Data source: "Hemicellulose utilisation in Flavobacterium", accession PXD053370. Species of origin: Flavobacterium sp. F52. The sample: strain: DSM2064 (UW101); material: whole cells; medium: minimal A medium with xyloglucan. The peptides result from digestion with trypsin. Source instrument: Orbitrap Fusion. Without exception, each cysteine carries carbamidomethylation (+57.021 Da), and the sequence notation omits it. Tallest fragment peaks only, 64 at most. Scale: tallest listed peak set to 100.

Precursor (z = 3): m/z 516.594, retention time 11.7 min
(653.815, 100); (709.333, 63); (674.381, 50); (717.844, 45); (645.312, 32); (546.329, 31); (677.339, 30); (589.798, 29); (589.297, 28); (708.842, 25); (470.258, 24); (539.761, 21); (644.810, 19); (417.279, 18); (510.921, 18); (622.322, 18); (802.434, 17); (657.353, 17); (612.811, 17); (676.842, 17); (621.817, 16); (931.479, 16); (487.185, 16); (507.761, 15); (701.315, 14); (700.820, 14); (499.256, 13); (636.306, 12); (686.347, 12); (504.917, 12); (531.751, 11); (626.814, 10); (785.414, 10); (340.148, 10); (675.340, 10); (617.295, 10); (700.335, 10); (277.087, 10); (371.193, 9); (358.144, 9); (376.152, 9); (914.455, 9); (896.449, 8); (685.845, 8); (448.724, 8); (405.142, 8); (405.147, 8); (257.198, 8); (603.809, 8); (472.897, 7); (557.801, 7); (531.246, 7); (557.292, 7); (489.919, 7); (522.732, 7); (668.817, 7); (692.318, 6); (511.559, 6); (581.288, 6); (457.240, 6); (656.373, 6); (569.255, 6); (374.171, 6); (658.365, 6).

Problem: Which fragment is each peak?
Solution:
* 653.815 = y_11++
* 709.333 = y_12-NH3++
* 674.381 = y_6
* 717.844 = y_12++
* 546.329 = y_5
* 589.798 = y_10++ isotope
* 589.297 = y_10++
* 708.842 = y_12-H2O++
* 470.258 = b_4
* 539.761 = y_9++
* 644.810 = y_11-H2O++
* 417.279 = y_4
* 510.921 = prec-NH3+++
* 622.322 = y_11-CH4SO++ isotope
* 802.434 = y_7
* 657.353 = y_6-NH3
* 621.817 = y_11-CH4SO++
* 931.479 = y_8
* 507.761 = y_9-CH4SO++
* 686.347 = y_12-CH4SO++ isotope
* 785.414 = y_7-NH3
* 617.295 = b_5
* 371.193 = b_3
* 358.144 = int(EVM[Oxidation]-H2O)
* 376.152 = int(EVM[Oxidation])
* 914.455 = y_8-NH3
* 685.845 = y_12-CH4SO++
* 405.142 = int(M[Oxidation]EQ)
* 257.198 = y_2-H2O
* 531.246 = y_9-NH3++
* 557.292 = y_10-CH4SO++
* 457.240 = y_8-H2O++
* 656.373 = y_6-H2O

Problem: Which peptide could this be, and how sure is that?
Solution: LQEVM[Oxidation]EQQEAAKK (0.99)

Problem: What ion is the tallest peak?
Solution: The signal at m/z 653.815 is annotated y_11++: the last 11 residues (EVMEQQEAAKK), charge 2+.

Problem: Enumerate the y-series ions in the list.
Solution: y4, y5, y6, y7, y8, y9, y10, y11 and y12.

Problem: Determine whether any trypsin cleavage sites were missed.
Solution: 1 altogether: after K12.